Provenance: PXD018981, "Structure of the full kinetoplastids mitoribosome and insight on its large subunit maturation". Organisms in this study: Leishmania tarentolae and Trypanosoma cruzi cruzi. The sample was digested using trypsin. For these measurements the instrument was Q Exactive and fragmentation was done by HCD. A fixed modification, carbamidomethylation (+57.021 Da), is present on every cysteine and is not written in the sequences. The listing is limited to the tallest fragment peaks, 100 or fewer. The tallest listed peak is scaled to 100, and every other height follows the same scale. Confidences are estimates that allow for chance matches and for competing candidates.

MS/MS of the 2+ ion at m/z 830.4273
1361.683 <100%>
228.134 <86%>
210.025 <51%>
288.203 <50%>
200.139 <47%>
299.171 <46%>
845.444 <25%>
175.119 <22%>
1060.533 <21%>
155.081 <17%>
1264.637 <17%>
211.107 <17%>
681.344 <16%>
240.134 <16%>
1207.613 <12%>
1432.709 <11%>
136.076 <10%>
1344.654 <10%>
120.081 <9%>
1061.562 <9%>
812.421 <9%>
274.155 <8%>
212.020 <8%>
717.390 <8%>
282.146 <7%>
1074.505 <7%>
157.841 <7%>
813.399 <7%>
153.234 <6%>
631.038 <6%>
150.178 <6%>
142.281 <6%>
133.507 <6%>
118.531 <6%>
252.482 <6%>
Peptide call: NLAPGFSQGALNSDLR
ID confidence: very strong, 99%
Mods: none
Elemental formula: C71H114N22O24
Mass error: +1.5 ppm
Cleavages seen: 9 of 15
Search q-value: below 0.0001
Protein match: Uncharacterized protein (LtaPh_2710600, A0A640KKI3)
Location: 948-963
Species: Leishmania tarentolae
Matched peaks: 175.119 is y1, 288.203 is y2, 717.390 is y6, 845.444 is y8, 1060.533 is y10, 1207.613 is y11, 1264.637 is y12, 1361.683 is y13, 681.344 is y13^2, 1432.709 is y14, 228.134 is b2, 299.171 is b3, 1344.654 is y13-NH3, 211.107 is b2-NH3, 282.146 is b3-NH3, 200.139 is a2, 155.081 is PG internal, 120.081 is imm. F